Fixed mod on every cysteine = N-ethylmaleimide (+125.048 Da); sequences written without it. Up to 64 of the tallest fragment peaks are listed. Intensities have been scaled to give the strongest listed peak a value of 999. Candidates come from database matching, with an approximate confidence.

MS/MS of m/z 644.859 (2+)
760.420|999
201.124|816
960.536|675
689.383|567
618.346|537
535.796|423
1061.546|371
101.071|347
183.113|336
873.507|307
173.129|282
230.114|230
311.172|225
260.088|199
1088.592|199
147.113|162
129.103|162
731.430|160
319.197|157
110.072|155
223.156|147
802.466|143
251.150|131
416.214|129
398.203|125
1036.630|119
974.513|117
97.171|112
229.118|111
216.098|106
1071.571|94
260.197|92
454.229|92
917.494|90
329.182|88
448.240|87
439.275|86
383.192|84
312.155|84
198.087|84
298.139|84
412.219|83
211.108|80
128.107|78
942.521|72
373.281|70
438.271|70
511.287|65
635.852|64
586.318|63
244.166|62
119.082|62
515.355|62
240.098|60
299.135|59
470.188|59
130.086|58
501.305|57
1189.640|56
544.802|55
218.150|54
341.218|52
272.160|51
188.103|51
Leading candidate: VTQSLAAGLETAK (high, 99%)
Modifications: none
Chemical formula: C55H97N15O20
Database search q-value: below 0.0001
Protein: Nuclear pore complex protein Nup88 (mbo, Q9GYU8)
Species: Drosophila melanogaster
Observed mass: 1287.703 Da
Order not shown by the fragments: G8-L9
Annotation: immonium Q 101.071 | y1-H2O 129.103 | y1-NH3 130.086 | y1 147.113 | a2 173.129 | b2-H2O 183.113 | int(QS-CO) 188.103 | int(QS-H2O) 198.087 | b2 201.124 | int(QS) 216.098 | y2 218.150 | int(TQ) 230.114 | int(SLA) 272.160 | b3-H2O 311.172 | b3-NH3 312.155 | y3 319.197 | b3 329.182 | b4-H2O 398.203 | b4 416.214 | y4 448.240 | b5-H2O 511.287 | y11-H2O++ 535.796 | y11++ 544.802 | y12-H2O++ 586.318 | y6 618.346 | precursor-H2O++ 635.852 | y7 689.383 | y8 760.420 | y9 873.507 | y10-H2O 942.521 | y10 960.536 | b11 1071.571 | y11 1088.592 | y12 1189.640
Likely co-fragmented peptide: EVSGDASEAALLK (2+, m/z 645.33): b2 229.118 | y2 260.197 | y3 373.281 | y5 515.355 | y7 731.430 | y8 802.466 | y9 917.494 | y10 974.513 | y11 1061.546

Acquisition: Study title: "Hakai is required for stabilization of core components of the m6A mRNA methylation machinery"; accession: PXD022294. The sample derives from Drosophila melanogaster. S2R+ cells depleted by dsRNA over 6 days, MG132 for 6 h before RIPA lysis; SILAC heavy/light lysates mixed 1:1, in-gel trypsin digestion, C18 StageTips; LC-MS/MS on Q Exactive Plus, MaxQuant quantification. Digestion enzyme: trypsin. Instrument used: Q Exactive Plus. Fragmentation used: HCD.